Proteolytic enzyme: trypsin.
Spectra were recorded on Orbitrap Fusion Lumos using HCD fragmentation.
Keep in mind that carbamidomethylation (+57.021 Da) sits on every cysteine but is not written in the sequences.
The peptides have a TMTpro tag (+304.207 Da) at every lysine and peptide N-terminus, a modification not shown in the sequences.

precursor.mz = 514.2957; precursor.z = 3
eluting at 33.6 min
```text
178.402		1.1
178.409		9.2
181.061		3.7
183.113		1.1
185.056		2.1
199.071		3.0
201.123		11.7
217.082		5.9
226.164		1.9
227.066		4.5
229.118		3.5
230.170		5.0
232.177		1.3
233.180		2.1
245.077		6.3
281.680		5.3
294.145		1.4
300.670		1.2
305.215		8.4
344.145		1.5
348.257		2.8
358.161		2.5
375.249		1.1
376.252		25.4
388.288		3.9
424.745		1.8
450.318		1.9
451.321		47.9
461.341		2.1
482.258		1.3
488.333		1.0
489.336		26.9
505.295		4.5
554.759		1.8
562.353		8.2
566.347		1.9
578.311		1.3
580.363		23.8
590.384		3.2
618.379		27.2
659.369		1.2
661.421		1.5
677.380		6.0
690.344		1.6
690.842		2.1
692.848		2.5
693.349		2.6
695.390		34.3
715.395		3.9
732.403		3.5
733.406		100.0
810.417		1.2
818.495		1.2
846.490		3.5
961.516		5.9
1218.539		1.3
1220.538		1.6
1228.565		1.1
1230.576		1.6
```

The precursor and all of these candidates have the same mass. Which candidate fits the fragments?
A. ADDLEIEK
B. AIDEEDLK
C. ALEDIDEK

Result: C, ALEDIDEK.

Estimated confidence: 99%
Fragment annotation: 201.123 (int(DI-CO)), 217.082 (int(ED-CO)), 226.164 (y1^2), 227.066 (int(ED-H2O)), 229.118 (int(DI)), 245.077 (int(ED)), 281.680 (y2-H2O^2), 305.215 (whole tag), 344.145 (int(DID)), 348.257 (a1), 358.161 (int(LED)), 376.252 (b1), 451.321 (y1), 461.341 (a2), 489.336 (b2), 562.353 (y2-H2O), 580.363 (y2), 590.384 (a3), 618.379 (b3), 677.380 (y3-H2O), 695.390 (y3), 715.395 (b4-H2O), 733.406 (b4), 818.495 (a5), 846.490 (b5), 961.516 (b6)